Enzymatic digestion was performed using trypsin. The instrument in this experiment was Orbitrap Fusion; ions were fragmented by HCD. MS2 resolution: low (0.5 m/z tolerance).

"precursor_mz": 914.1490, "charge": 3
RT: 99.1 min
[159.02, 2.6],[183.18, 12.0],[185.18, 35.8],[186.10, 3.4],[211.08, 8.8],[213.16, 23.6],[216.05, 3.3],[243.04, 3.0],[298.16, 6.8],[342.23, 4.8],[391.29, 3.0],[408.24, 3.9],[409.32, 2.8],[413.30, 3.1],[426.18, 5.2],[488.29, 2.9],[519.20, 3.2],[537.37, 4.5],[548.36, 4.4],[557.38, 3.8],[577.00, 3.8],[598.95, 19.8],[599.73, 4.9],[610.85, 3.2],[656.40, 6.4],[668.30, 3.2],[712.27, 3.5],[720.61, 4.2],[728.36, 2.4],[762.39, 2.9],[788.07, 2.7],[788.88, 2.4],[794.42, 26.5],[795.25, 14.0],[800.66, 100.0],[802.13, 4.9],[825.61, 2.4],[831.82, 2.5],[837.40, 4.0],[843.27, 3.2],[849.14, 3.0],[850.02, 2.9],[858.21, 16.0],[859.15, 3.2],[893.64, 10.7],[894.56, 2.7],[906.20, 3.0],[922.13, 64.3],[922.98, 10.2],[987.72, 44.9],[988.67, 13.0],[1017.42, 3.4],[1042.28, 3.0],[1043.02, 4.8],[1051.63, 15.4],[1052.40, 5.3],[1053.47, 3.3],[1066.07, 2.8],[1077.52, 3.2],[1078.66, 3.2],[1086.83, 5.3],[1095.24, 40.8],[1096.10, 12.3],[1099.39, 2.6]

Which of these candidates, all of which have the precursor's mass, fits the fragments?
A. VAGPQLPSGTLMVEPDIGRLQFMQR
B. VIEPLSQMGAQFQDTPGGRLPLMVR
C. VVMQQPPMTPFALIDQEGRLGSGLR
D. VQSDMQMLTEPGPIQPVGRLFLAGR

B = VIEPLSQMGAQFQDTPGGRLPLMVR. Matched b and y ions per candidate: 1 for A, 14 for B, 1 for C and 2 for D.

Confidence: 99%
Identified fragments:
  185.18 a2
  213.16 b2
  342.23 b3
  598.95 y11 2+
  656.40 y12 2+
  720.61 y13 2+
  728.36 y6
  794.42 y14 2+
  800.66 y22 3+
  858.21 y15 2+
  893.64 y16 2+
  922.13 y17 2+
  987.72 y18 2+
  1051.63 y19 2+
  1078.66 y10-NH3
  1095.24 y20 2+